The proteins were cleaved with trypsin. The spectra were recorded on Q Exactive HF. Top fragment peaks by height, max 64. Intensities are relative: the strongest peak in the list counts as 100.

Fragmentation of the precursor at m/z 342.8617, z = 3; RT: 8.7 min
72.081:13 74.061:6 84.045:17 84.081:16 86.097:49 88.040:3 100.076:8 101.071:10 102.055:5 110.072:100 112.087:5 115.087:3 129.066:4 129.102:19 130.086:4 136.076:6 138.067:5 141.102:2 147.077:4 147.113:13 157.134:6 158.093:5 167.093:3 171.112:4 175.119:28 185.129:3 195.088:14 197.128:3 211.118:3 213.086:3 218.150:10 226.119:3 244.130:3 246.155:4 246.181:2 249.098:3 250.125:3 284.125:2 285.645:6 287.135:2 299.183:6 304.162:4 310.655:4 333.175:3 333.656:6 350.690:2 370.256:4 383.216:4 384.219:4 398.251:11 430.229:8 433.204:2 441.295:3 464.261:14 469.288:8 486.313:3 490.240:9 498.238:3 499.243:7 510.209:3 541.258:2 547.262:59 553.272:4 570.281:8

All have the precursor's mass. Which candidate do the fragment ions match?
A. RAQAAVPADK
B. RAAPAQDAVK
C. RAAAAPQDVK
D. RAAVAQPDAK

Candidate D: RAAVAQPDAK. Matched b and y ions stand at 7 for A, 4 for B, 4 for C and 9 for D.

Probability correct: 99%
Matched peaks:
129.102: y1-18
84.045: immonium Q-17
84.081: immonium K-17
72.081: immonium V
147.113: y1
398.251: b4
218.150: y2
101.071: immonium Q
430.229: y4
469.288: b5
74.061: y1^2+
299.183: b3
112.087: immonium R-17
370.256: a4
130.086: y1-17
441.295: a5
88.040: immonium D
167.093: y3^2+
211.118: b2-17
333.175: y3
541.258: y5-17